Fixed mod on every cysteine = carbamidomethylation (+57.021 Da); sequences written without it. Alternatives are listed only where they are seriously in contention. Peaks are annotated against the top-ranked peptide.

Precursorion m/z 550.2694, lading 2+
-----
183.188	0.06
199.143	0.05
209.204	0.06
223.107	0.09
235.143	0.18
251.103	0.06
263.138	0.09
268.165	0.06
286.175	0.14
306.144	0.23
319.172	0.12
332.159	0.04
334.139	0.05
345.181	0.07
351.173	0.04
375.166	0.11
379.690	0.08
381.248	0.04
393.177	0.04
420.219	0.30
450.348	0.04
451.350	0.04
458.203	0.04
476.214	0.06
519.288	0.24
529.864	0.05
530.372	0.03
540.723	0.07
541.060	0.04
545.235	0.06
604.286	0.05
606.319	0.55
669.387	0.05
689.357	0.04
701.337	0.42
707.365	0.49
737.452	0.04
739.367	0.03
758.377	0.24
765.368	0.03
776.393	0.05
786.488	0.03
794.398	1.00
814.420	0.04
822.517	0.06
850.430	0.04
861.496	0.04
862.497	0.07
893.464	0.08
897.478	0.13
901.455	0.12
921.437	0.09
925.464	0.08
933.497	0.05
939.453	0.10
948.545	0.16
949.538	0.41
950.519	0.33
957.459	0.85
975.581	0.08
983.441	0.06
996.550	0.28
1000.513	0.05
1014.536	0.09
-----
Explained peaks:
- 223.107: internal-YS-CO
- 251.103: internal-YS
- 306.144: b2
- 319.172: y3
- 345.181: y7-H2O 2+
- 375.166: b3-H2O
- 393.177: b3
- 420.219: y4
- 476.214: b4-H2O
- 519.288: y5
- 606.319: y6
- 689.357: y7-H2O
- 707.365: y7
- 776.393: y8-H2O
- 794.398: y8
- 939.453: y9-H2O
- 957.459: y9
Likeliest peptide: (carb)-VYSTSVTGSR
Reliability: very high, 99%
Next best: none close
Mods: carbamylation on the N-terminus
Chemical formula: C45H74N14O18
Matched intensity: 50%
Bond coverage: 7 of 9
Species: Homo sapiens
Precursor neutral mass: 1098.524 Da
Residues the ladder does not order: G8-R10

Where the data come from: Organism of origin: Homo sapiens. Sample details: strain: BT-474; material: cultured breast cancer cells; extract: full proteome, hydrophilic strong anion exchange fractionation; fraction: 2. Protein digestion was performed with trypsin. Fragmentation by HCD.